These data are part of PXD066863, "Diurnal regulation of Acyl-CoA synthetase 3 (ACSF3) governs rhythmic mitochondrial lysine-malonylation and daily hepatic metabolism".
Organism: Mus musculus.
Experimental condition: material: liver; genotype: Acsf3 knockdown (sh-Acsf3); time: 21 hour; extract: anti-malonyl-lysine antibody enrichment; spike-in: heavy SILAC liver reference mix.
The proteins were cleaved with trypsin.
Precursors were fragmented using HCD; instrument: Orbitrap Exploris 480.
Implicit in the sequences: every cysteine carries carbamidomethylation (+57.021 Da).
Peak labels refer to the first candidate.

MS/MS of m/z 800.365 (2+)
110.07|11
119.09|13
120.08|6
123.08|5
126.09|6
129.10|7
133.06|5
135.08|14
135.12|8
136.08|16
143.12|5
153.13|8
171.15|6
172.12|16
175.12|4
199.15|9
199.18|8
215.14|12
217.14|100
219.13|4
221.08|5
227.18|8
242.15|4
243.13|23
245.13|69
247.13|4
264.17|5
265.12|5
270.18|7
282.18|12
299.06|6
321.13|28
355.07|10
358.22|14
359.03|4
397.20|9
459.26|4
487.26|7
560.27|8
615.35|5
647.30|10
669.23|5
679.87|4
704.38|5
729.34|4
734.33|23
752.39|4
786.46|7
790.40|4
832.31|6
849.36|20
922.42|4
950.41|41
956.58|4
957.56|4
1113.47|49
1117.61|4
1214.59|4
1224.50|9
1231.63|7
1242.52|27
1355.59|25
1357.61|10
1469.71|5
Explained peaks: 135.12: y1-H2O, 136.08: Imm-Y, 153.13: y1, 199.18: internal LL-CO, 215.14: internal LE-CO, 217.14: a2, 227.18: internal LL, 243.13: internal LE, 245.13: b2, 264.17: y2-H2O, 265.12: internal YT, 282.18: y2, 358.22: b3, 397.20: y3, 459.26: a4, 487.26: b4, 560.27: y4, 647.30: y5, 734.33: y6, 849.36: y7, 950.41: y8, 1113.47: y9, 1224.50: y10-H2O, 1242.52: y10, 1355.59: y11
Match: MLLEYTDSSYDEK[+6.0201], probability 0.99
Modified residues: a heavy SILAC label on K13
Elemental formula: C63[13C]6H104N14O27S
Theoretical neutral mass: 1598.7117 Da
Backbone bonds with an ion: 11 of 12
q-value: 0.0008
Protein: Glutathione S-transferase Mu 1 (Gstm1, P10649)
Protein's organism: Mus musculus
Observed mass: 1598.715 Da